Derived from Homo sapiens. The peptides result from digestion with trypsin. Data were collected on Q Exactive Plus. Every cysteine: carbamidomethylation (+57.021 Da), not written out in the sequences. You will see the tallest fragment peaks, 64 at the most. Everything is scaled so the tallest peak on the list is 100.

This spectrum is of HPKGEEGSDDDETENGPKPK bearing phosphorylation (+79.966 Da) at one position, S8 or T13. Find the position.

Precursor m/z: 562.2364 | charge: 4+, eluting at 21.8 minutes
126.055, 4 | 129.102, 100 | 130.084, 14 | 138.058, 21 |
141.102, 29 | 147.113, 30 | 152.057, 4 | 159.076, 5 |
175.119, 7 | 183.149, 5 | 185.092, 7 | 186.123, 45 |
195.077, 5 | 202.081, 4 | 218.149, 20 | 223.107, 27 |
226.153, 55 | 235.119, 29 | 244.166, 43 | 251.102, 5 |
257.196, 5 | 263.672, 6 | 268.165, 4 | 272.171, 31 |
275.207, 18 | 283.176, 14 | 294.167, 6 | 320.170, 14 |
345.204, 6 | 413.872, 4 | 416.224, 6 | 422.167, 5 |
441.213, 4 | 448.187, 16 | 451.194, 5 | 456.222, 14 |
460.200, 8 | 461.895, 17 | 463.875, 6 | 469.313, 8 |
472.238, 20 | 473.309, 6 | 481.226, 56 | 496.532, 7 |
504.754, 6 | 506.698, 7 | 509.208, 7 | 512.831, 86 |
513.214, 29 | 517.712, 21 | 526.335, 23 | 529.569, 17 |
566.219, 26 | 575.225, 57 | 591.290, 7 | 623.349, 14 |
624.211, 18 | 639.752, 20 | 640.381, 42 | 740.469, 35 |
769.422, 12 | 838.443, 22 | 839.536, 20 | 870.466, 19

HPKGEEGS[Phospho]DDDETENGPKPK, with S8 as the site. The modification must be on S8, not on T13, to fit b11^2 at 624.211 and y8 at 870.466.

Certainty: 99%
Labelled peaks: y1 at 147.113 | y2 at 244.166 | y4 at 469.313 | y5 at 526.335 | y5^2 at 263.672 | y6 at 640.381 | y7 at 769.422 | y8 at 870.466 | b2 at 235.119 | b11^2 at 624.211 | y1-H2O at 129.102 | y1-NH3 at 130.084 | y2-H2O at 226.153 | y6-NH3 at 623.349 | b3-H2O at 345.204 | b9-H3PO4^2 at 460.200 | b10-H3PO4^2 at 517.712 | b11-H3PO4^2 at 575.225 | b12-H3PO4^2 at 639.752 | PKG internal at 283.176